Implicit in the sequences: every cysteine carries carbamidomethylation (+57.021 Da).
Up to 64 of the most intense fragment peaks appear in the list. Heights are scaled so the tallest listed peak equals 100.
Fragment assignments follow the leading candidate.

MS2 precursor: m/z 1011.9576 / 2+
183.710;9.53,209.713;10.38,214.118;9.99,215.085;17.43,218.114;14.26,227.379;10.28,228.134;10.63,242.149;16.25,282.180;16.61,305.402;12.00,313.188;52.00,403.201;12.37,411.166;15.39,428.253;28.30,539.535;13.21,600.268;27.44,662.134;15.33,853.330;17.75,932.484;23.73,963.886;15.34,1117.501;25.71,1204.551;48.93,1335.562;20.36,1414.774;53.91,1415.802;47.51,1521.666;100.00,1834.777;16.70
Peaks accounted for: 600.268 y4+, 1117.501 y9+, 1204.551 y10+, 1335.562 y11+, 1521.666 y13+, 403.201 b4+, 1834.777 y16-H2O+
Sequence: GLMTVGEMSSTSLEHCQR (confidence 90%)
Modifications: only the fixed ones
Precursor mass error: +1.9 ppm
Stretches of unproven order: G1-T4, G6-E7, S10-E14, H15-R18

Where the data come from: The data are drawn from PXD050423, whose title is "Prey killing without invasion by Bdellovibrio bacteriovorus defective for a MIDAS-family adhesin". Proteomics of empty E. coli prey bdelloplasts left after predation by a Bdellovibrio bacteriovorus mutant lacking the MIDAS adhesin gene bd0875. The aim was to show that predator proteins secreted during failed invasion remain in the dead prey. A single enriched sample was analysed. For digestion, trypsin was used. Acquisition: HCD on Q Exactive.